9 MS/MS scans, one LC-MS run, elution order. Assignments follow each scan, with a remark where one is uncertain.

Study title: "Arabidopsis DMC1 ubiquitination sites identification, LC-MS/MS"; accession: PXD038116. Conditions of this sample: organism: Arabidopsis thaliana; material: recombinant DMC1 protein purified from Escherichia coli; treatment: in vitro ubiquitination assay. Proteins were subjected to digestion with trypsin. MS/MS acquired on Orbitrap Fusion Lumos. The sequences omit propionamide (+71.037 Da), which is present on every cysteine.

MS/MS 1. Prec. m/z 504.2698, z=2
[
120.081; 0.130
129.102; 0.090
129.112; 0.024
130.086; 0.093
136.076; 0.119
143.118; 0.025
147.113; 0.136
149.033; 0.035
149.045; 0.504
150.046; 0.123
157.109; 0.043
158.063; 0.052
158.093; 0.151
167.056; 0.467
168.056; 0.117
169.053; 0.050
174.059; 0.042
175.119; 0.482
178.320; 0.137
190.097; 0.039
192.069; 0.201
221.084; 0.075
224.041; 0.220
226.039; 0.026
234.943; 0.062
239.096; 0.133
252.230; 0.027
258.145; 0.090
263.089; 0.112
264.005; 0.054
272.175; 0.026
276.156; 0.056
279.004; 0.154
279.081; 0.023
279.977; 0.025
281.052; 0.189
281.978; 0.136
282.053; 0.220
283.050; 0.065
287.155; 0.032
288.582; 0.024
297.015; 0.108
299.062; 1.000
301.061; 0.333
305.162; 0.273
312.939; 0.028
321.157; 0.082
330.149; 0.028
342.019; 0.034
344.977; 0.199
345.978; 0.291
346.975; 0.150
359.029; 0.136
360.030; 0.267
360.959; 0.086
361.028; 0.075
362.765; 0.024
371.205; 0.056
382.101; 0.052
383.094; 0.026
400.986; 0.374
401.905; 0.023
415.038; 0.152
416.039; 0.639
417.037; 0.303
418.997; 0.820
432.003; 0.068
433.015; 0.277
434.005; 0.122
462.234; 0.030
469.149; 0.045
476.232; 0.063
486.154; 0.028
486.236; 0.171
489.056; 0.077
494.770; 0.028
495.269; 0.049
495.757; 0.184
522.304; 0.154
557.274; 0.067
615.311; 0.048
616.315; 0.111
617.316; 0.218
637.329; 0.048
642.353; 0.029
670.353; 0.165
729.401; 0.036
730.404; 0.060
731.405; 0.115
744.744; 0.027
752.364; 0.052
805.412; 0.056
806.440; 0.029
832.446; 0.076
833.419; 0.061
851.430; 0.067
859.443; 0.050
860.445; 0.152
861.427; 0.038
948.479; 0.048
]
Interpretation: RVDDALYR (confidence 90%)
Precursor error: +5.4 ppm
Share of listed intensity explained: 15%
Bond coverage: 7 of 7
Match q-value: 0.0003
Stretches of unproven order: none
Fragment annotation:
mz,ion
175.119,y1
522.304,y4
637.329,y5
752.364,y6
851.430,y7
371.205,b3
486.236,b4
557.274,b5
670.353,b6
833.419,b7
157.109,y1-H2O
158.093,y1-NH3
321.157,y2-NH3
129.112,a1
495.269,parent-H2O^2+
495.757,parent-NH3^2+
136.076,immonium Y

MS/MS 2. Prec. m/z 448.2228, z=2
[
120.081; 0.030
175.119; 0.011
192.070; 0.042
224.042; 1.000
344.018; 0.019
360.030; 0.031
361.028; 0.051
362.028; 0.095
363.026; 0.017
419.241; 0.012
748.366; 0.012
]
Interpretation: FCQELGK (confidence 60%)
Fragment annotation:
mz,ion
748.366,y6
120.081,immonium F

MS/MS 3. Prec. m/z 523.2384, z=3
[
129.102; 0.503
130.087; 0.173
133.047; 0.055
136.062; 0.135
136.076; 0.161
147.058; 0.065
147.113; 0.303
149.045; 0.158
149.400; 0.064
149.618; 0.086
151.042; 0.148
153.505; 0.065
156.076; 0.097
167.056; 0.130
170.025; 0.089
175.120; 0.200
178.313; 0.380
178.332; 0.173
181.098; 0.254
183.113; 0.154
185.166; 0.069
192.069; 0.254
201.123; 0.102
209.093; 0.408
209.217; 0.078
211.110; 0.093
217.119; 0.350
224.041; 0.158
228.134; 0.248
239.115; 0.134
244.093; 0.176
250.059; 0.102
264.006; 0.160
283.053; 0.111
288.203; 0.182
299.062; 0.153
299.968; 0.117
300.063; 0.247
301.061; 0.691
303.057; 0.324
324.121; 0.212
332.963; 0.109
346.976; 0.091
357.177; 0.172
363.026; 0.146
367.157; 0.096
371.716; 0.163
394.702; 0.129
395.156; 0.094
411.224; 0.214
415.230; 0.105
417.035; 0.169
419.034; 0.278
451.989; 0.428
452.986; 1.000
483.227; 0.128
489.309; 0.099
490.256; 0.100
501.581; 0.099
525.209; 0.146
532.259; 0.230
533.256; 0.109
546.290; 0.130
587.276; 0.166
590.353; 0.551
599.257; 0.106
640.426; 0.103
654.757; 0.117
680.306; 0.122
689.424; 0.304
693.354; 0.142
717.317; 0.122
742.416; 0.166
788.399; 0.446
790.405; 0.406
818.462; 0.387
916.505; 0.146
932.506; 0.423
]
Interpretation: [Gln->pyro-Glu]-QPDAM[Oxidation]THPDGMQIK (confidence 85%)
Precursor error: +8.1 ppm
Share of listed intensity explained: 20%
Bond coverage: 7 of 13
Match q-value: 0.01
Stretches of unproven order: Q1-P2, M5-H7, P8-G10, M11-Q12
Fragment annotation:
mz,ion
147.113,y1
788.399,y7
394.702,y7^2+
587.276,y10^2+
680.306,y12^2+
209.093,b2
324.121,b3
395.156,b4
525.209,b10^2+
654.757,b12^2+
129.102,y1-H2O
130.087,y1-NH3
181.098,a2

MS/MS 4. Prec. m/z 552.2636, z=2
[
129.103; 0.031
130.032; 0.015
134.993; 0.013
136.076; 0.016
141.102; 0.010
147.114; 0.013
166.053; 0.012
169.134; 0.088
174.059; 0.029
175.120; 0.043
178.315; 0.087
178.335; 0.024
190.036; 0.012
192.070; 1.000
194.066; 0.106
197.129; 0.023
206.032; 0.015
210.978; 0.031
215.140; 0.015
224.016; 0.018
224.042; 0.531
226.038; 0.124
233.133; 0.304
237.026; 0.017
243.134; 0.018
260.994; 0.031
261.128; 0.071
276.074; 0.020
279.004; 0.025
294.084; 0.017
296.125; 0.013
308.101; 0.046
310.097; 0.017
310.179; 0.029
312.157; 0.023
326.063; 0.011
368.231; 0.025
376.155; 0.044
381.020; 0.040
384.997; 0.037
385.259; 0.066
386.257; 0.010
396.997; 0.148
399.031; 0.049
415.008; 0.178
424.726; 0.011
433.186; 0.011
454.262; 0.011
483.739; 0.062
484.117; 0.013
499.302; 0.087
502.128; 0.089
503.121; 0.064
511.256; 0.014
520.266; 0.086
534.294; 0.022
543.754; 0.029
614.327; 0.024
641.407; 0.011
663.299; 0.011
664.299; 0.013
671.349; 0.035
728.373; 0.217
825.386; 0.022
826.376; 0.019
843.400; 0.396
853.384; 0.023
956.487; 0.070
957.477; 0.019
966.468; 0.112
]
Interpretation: M[Oxidation]LDGGDNPLR (confidence 99%)
Precursor error: +4.5 ppm
Share of listed intensity explained: 32%
Bond coverage: 8 of 9
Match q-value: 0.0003
Stretches of unproven order: P8-L9
Fragment annotation:
mz,ion
175.120,y1
385.259,y3
499.302,y4
614.327,y5
671.349,y6
728.373,y7
843.400,y8
956.487,y9
261.128,b2
376.155,b3
368.231,y3-NH3
825.386,y8-H2O
826.376,y8-NH3
197.129,b2-CH4SO
312.157,b3-CH4SO
233.133,a2
520.266,parent-CH4SO^2+
543.754,parent-NH3^2+

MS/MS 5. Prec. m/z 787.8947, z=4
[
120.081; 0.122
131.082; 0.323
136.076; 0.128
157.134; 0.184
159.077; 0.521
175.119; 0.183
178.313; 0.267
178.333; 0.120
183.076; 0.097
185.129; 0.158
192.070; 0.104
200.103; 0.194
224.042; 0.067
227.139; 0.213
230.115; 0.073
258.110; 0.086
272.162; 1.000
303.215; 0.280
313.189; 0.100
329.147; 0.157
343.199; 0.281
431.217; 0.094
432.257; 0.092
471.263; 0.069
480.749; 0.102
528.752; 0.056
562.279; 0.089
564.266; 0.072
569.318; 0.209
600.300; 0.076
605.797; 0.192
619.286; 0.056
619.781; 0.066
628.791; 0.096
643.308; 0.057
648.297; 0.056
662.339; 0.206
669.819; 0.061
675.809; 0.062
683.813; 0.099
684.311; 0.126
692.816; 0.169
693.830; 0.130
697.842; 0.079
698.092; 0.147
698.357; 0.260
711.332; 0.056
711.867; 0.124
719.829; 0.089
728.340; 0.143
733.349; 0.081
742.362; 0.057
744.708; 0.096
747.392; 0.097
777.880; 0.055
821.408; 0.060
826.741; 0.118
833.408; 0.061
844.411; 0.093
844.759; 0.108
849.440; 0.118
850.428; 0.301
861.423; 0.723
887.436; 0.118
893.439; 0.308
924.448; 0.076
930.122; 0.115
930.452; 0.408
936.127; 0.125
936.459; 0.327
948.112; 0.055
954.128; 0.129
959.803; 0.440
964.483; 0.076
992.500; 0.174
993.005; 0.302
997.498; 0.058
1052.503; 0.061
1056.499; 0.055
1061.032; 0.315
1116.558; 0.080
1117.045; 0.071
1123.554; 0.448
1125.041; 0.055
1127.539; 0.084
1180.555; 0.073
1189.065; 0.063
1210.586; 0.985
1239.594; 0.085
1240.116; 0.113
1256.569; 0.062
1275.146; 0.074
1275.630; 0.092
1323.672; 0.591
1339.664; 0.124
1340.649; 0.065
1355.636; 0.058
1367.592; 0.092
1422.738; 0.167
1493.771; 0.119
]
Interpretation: SALAQEATQQHGTQGFAVLSYVYEHEKR (confidence 99%)
Precursor error: +3.9 ppm
Share of listed intensity explained: 69%
Bond coverage: 21 of 27
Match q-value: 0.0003
Stretches of unproven order: S1-A2, T8-Q10, G12-Q14, G15-F16
Fragment annotation:
mz,ion
175.119,y1
303.215,y2
432.257,y3
569.318,y4
698.357,y5
861.423,y6
431.217,y6^2+
480.749,y7^2+
1123.554,y8
562.279,y8^2+
1210.586,y9
605.797,y9^2+
1323.672,y10
662.339,y10^2+
1422.738,y11
711.867,y11^2+
1493.771,y12
747.392,y12^2+
849.440,y14^2+
992.500,y17^2+
1061.032,y18^2+
826.741,y21^3+
1275.146,y22^2+
850.428,y22^3+
1339.664,y23^2+
893.439,y23^3+
936.127,y24^3+
959.803,y25^3+
997.498,y26^3+
159.077,b2
272.162,b3
343.199,b4
471.263,b5
600.300,b6
1116.558,y19-NH3^2+
131.082,a2
157.134,AL-CO internal
185.129,AL internal
200.103,AQ internal
230.115,TQ internal
258.110,QE internal
313.189,LAQ internal
329.147,AQE internal
120.081,immonium F
136.076,immonium Y
936.459,y24^3+ 13C
993.005,y17^2+ 13C

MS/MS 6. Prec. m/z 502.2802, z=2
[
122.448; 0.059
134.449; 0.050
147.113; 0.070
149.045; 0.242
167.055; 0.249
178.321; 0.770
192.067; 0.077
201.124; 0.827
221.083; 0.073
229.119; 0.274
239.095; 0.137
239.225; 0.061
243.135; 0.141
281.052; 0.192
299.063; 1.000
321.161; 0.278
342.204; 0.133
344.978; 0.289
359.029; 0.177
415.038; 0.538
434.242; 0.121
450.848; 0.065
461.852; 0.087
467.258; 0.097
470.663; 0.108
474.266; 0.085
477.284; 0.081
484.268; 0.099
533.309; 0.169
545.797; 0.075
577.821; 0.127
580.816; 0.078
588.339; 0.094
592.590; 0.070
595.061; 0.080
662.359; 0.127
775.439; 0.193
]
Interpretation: DILEVICK (confidence 99%)
Precursor error: +3.9 ppm
Share of listed intensity explained: 30%
Bond coverage: 6 of 7
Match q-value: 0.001
Stretches of unproven order: D1-I2
Fragment annotation:
mz,ion
147.113,y1
321.161,y2
434.242,y3
533.309,y4
662.359,y5
775.439,y6
229.119,b2
342.204,b3
201.124,a2

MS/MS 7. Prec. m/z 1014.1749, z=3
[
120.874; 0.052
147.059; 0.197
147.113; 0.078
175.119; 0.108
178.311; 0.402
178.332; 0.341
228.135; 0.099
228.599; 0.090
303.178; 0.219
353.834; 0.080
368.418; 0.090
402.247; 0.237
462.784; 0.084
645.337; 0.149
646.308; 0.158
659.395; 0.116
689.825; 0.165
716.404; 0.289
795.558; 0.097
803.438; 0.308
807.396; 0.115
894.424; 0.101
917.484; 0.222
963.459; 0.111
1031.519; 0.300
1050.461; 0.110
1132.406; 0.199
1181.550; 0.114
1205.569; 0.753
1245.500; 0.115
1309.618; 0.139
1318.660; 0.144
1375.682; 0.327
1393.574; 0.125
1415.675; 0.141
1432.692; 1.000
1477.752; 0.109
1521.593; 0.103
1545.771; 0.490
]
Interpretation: EPHSVIGSSCIGASVIGGICNNSGGSLVQR (confidence 99%)
Precursor error: +5.3 ppm
Share of listed intensity explained: 72%
Bond coverage: 17 of 29
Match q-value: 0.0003
Stretches of unproven order: E1-S8, C10-I11, G12-A13, S14-V15, G25-L27
Fragment annotation:
mz,ion
175.119,y1
303.178,y2
402.247,y3
659.395,y6
716.404,y7
803.438,y8
917.484,y9
1031.519,y10
1205.569,y11
1318.660,y12
1375.682,y13
1432.692,y14
1545.771,y15
807.396,b8
894.424,b9
1181.550,b11
1309.618,b13
1415.675,y14-NH3
645.337,b6-H2O
1050.461,b10-H2O
646.308,b13-H2O^2+
689.825,b14-H2O^2+
228.135,VQ internal

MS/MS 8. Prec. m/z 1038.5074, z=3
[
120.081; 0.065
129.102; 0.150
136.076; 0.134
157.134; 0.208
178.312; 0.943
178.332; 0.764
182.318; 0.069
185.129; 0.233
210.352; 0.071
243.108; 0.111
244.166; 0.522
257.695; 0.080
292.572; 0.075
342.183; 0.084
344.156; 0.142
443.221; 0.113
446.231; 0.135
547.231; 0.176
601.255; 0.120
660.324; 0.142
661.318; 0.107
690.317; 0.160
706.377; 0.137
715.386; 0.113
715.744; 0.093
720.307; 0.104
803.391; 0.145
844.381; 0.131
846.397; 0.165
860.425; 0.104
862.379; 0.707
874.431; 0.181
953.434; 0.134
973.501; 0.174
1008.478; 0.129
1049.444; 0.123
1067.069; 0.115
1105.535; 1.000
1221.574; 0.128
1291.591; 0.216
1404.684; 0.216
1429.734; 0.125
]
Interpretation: IAEEFNVAVYMTNQVIADPGGGMFISDPK (confidence 90%)
Precursor error: +3.8 ppm
Share of listed intensity explained: 45%
Bond coverage: 10 of 28
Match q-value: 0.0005
Stretches of unproven order: I1-A2, E3-V7, Y10-V15, A17-D18, G20-M23, F24-D27, P28-K29
Fragment annotation:
mz,ion
244.166,y2
706.377,y6
1008.478,y10
1105.535,y11
1291.591,y13
1404.684,y14
185.129,b2
803.391,b7
874.431,b8
973.501,b9
129.102,y1-H2O
157.134,a2
243.108,NQ internal
344.156,TNQ internal
547.231,PGGGMF internal
120.081,immonium F
136.076,immonium Y

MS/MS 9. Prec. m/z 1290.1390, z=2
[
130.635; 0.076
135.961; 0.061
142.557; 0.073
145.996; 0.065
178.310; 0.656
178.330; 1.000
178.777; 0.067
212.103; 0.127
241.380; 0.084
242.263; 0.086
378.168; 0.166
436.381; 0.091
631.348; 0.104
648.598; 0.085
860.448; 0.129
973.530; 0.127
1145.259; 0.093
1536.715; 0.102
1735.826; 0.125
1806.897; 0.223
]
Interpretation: VYDAPNLAEAEASFQITQGGIADAK (confidence 90%)
Precursor error: +3.2 ppm
Share of listed intensity explained: 25%
Bond coverage: 6 of 24
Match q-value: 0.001
Stretches of unproven order: V1-D3, A4-L7, E9-Q15, T17-Q18, G19-K25
Fragment annotation:
mz,ion
631.348,y7
860.448,y9
973.530,y10
1735.826,y17
1806.897,y18
378.168,b3